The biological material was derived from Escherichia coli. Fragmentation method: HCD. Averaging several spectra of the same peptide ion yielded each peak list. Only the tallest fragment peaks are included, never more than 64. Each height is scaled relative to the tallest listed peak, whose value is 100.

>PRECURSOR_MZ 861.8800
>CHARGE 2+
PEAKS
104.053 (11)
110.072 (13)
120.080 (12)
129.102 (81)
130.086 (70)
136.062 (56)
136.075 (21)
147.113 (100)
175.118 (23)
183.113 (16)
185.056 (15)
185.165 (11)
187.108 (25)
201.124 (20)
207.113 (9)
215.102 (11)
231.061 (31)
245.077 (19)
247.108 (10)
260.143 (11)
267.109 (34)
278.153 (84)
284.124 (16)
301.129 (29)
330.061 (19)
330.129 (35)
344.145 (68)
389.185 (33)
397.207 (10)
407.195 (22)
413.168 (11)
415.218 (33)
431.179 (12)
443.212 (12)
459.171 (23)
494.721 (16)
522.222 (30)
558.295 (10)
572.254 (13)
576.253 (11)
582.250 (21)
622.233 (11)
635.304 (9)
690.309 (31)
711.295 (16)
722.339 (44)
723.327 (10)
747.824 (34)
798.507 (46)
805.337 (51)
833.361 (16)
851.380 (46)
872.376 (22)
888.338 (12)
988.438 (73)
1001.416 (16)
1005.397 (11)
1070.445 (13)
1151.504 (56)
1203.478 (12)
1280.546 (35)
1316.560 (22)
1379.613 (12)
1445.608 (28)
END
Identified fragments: M immonium at 104.05, H immonium at 110.07, y1-H2O at 129.10, y1-NH3 at 130.09, Y immonium at 136.08, y1 at 147.11, internal DV-CO at 187.11, a2 at 201.12, internal DV at 215.10, internal N[Deamidated]D at 231.06, internal DE at 245.08, y2-H2O at 260.14, internal HE at 267.11, y2 at 278.15, internal YH at 301.13, internal N[Deamidated]DV at 330.13, b3 at 344.15, y3-H2O at 389.19, y3 at 407.20, a4 at 415.22, b4 at 443.21, internal N[Deamidated]DVE at 459.17, y8++ at 494.72, y4 at 522.22, b5 at 572.25, y9++ at 576.25, y5 at 635.30, y11++ at 690.31, y6 at 722.34, y12++ at 747.82, y13++ at 805.34, y7 at 851.38, b7 at 872.38, y8 at 988.44, b8 at 1001.42, b9-H2O at 1070.45, y9 at 1151.50, y10 at 1280.55, b11 at 1316.56, y11 at 1379.61, b12 at 1445.61
Peptide matches: {"LN[Deamidated]DVEYHESIDEMK": "99%"}
PTMs: deamidation on N2
Share of listed intensity explained: 78%
Backbone bonds with an ion: 13 of 13
Taxon: Escherichia coli